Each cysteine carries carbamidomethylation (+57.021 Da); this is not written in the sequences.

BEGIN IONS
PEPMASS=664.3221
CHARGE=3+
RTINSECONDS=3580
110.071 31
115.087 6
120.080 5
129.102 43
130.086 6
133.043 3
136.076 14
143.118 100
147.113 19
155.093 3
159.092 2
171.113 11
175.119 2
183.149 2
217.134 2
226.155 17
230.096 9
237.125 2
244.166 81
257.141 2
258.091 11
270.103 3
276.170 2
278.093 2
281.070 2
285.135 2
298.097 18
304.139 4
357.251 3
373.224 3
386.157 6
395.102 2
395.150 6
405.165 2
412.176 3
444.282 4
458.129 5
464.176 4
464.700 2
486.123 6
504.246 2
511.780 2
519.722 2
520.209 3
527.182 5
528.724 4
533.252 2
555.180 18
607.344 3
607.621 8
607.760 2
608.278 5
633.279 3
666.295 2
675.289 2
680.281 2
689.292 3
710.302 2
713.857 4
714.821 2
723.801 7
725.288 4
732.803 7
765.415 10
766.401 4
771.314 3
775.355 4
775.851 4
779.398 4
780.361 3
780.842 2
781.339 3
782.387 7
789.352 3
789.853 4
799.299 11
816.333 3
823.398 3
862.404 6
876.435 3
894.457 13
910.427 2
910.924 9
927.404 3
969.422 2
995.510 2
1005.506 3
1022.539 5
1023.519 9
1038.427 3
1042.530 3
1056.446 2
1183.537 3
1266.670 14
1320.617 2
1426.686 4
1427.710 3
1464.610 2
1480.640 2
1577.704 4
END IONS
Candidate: GLPCHCPFKEGTYSLPK (prob. 0.99)
Modifications: only the fixed ones | Matched intensity: 73% | Bond coverage: 13 of 16 | Source protein: Ganglioside GM2 activator (GM2A, P17900) | Location: 133-149 | Protein's organism: Homo sapiens
Fragment assignments: 110.071 is immonium H; 120.080 is immonium F; 129.102 is y1-H2O; 130.086 is y1-NH3; 133.043 is immonium C(cam); 136.076 is immonium Y; 143.118 is a2; 147.113 is y1; 171.113 is b2; 226.155 is y2-H2O; 230.096 is int(PC-CO); 244.166 is y2; 258.091 is int(PC); 270.103 is int(CH-CO); 276.170 is int(FK); 298.097 is int(CH); 357.251 is y3; 373.224 is int(PFK); 395.150 is int(PCH); 444.282 is y4; 458.129 is int(CHC); 511.780 is y9^2; 533.252 is int(CPFK); 555.180 is int(PCHC); 607.344 is y5; 607.621 is y15^3; 633.279 is b11-H2O^2; 713.857 is y12^2; 725.288 is b6; 765.415 is y7; 782.387 is y13^2; 799.299 is int(PCHCPF); 862.404 is y14^2; 876.435 is y8-H2O; 894.457 is y8; 910.924 is y15^2; 1022.539 is y9; 1266.670 is y11; 1426.686 is y12

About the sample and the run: Species sampled: Homo sapiens. The study asks whether a non-polymerizing form of uromodulin that keeps the external hydrophobic patch (THP+EHP) exists in urine and serum. Uromodulin was immunoprecipitated from human urine (after removing polymerizing THP) or from serum and digested with trypsin or chymotrypsin to map its C terminus by LC-MS/MS with different fragmentation modes. Conditions of this sample: material: urine; method: Orbitrap Exploris 480, FAIMS 3 compensation voltages, 180 min gradient. The enzyme used for digestion was trypsin. Fragmentation was carried out by HCD.